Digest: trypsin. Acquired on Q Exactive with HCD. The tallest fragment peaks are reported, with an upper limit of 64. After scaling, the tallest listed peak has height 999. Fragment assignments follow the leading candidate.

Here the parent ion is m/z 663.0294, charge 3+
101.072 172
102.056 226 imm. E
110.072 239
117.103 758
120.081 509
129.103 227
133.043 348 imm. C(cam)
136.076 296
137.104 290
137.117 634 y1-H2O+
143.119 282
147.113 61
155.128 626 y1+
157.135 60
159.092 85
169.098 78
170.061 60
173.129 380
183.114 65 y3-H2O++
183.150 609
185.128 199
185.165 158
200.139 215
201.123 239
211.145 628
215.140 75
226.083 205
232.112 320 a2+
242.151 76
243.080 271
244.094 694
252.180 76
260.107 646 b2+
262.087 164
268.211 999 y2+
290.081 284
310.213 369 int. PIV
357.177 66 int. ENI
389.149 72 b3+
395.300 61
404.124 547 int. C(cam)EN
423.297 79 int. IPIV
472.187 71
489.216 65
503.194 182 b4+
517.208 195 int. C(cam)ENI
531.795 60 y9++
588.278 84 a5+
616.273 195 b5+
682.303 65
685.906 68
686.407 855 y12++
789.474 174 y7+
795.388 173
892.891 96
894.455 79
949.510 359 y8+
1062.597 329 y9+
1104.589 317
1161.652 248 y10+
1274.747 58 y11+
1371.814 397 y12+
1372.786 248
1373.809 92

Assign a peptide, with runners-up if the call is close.
VC(cam)ENIPIVLC(cam)GNK(+8)VDIK(+8) (99%)

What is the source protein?
GTP-binding nuclear protein Ran (RAN, P62826, Homo sapiens), residues 111 to 127.

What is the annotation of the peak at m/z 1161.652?
m/z 1161.652, ion y10+, the last 10 residues (VLCGNKVDIK), charge 1+.

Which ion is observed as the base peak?
The peak at m/z 268.211 is y2+: the last 2 residues (IK), charge 1+.